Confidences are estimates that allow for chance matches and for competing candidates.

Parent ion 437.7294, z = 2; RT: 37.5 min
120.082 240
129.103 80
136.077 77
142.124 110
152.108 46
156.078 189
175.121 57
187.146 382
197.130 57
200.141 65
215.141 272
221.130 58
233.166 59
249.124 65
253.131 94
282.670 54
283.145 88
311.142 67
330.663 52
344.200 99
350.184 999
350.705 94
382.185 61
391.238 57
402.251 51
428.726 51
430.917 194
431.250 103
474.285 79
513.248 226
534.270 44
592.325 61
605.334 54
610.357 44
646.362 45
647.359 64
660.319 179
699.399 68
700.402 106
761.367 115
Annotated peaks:
156.08,y(1)
253.13,y(2)
350.18,y(3)
513.25,y(4)
660.32,y(5)
330.66,y(5)^2
761.37,y(6)
215.14,b(2)
197.13,b(2)-H2O
344.20,b(3)-H2O
187.15,a(2)
428.73,precursor-H2O^2
221.13,internal-TF-CO
249.12,internal-TF
283.15,internal-FY-CO
311.14,internal-FY
120.08,immonium F
136.08,immonium Y
Likeliest peptide: LTFYPPH (very strong)
Modifications: none
Monoisotopic mass: 873.4385 Da
Precursor mass error: +6.6 ppm
Matched intensity: 67%
Source protein: Procollagen galactosyltransferase 2 (COLGALT2, Q8IYK4)
Residues: 251-257
Neutral mass: 873.444 Da

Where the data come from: Sample origin: Homo sapiens. Fragmentation = HCD.